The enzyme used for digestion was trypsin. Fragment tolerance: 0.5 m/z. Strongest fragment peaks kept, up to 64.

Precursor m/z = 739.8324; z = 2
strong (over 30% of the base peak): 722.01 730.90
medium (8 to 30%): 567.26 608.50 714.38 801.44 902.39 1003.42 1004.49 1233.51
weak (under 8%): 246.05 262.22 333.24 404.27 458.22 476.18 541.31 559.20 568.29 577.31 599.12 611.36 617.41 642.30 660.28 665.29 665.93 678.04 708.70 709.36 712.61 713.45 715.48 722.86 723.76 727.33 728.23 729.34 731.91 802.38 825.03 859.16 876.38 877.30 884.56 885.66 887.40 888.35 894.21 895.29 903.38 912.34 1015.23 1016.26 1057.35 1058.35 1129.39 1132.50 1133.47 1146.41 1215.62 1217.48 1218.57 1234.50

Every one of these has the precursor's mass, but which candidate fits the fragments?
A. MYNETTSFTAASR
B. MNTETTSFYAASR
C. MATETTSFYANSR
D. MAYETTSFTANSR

MNTETTSFYAASR (B). Matches among the b and y ions: 5 for A, 18 for B, 3 for C and 2 for D.

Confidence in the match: 0.99
Peak annotations: b2 246.05, y2 262.22, y3 333.24, y4 404.27, b4-H2O 458.22, b4 476.18, b5-H2O 559.20, y5 567.26, y5 iso1 568.29, b5 577.31, y11-H2O^2 608.50, b6-H2O 660.28, y6 714.38, y6 iso1 715.48, prec-H2O^2 730.90, y7 801.44, y7 iso1 802.38, y8 902.39, y8 iso1 903.38, b8 912.34, y9 1003.42, y9 iso1 1004.49, b9-H2O 1057.35, b9-NH3 1058.35, b10-NH3 1129.39, y10 1132.50, y10 iso1 1133.47, b10 1146.41, y11-H2O 1215.62, b11 1217.48, y11 1233.51, y11 iso1 1234.50